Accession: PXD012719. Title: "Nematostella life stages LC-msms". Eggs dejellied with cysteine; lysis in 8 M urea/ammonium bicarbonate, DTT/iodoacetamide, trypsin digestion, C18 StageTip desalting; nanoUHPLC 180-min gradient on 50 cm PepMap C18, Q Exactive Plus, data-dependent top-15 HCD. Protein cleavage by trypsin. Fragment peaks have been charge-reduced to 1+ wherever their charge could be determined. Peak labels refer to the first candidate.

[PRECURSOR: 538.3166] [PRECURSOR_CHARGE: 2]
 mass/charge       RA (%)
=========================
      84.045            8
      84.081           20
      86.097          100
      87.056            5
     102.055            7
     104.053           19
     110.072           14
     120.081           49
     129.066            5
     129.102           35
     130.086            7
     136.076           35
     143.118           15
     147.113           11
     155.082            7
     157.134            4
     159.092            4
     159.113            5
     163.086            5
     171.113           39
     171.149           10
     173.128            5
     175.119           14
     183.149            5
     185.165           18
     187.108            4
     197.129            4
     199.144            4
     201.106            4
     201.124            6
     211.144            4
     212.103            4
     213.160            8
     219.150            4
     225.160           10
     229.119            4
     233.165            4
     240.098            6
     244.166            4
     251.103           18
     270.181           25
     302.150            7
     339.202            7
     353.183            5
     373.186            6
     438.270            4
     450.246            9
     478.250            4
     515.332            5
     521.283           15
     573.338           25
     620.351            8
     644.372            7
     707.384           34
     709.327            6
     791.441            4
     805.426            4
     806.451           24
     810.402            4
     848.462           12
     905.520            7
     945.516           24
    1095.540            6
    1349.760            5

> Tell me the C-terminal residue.
Arginine, written R.

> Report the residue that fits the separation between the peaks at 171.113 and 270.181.
Here the gap is 99.068, a match for valine (V) with its residue mass of 99.068.

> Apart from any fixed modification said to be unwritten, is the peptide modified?
No modification to report.

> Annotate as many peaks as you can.
175.119 [y1], 450.246 [y4], 521.283 [y5], 620.351 [y6], 707.384 [y7], 806.451 [y8], 905.520 [y9], 171.113 [b2], 270.181 [b3], 438.270 [b5-H2O], 143.118 [a2], 120.081 [imm F]

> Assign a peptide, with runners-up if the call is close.
VAVVSVAGAFR 0.99

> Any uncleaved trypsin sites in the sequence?
No.